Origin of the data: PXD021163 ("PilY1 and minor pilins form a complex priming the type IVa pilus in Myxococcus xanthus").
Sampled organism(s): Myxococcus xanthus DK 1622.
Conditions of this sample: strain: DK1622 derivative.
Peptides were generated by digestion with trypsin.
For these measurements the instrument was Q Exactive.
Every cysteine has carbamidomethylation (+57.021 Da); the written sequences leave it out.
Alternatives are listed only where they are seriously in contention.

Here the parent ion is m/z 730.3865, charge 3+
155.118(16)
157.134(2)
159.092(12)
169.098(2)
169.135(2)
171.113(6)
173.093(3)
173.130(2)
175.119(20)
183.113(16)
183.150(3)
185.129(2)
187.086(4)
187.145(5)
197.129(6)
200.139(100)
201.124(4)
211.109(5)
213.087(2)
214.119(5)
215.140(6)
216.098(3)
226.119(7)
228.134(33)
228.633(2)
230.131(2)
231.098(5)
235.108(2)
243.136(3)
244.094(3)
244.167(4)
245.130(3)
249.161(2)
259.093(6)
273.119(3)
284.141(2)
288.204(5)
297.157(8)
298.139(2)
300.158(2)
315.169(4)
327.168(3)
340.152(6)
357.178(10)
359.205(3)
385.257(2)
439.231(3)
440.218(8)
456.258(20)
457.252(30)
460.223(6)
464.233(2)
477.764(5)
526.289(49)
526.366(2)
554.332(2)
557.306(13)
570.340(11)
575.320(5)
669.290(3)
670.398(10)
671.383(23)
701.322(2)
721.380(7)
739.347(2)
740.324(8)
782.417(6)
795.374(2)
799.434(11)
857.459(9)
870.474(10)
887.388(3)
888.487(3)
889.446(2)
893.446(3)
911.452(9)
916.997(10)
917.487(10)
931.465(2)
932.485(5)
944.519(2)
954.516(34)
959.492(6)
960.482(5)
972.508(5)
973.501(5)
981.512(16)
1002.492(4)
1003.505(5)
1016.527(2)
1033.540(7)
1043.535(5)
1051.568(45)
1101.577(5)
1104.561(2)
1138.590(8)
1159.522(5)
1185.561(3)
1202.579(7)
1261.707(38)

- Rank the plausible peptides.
  NIEGGNTNKPLPPWTLPANR 0.99

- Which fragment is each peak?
  y1 175.119, y4 457.252, y5 570.340, y6 671.383, y7 857.459, y8 954.516, y8++ 477.764, y9 1051.568, y9++ 526.289, y11 1261.707, y16++ 888.487, y17++ 916.997, y18++ 981.512, b2 228.134, b3 357.178, b11 1138.590, y18-H2O++ 972.508, b2-NH3 211.109, b3-NH3 340.152, b7-NH3 669.290, a2 200.139, int. PA 169.098, int. TL-CO 187.145, int. TL-H2O 197.129, int. TL 215.140, int. NT 216.098, int. IE 243.136, int. EGG 244.094, int. GNT 273.119, int. PW 284.141, int. IEG 300.158, immonium W 159.092

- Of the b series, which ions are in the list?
  b2, b3 and b11.

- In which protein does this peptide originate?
  Lipoprotein (MXAN_6622, Q1CXY3), residues 56 to 75.

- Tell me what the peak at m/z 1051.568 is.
  mz=1051.568; ion=y9; description=the last 9 residues (PPWTLPANR), charge 1+

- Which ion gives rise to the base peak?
  The annotation at m/z 200.139 is a2, which stands for the first 2 residues (NI), charge 1+, minus CO.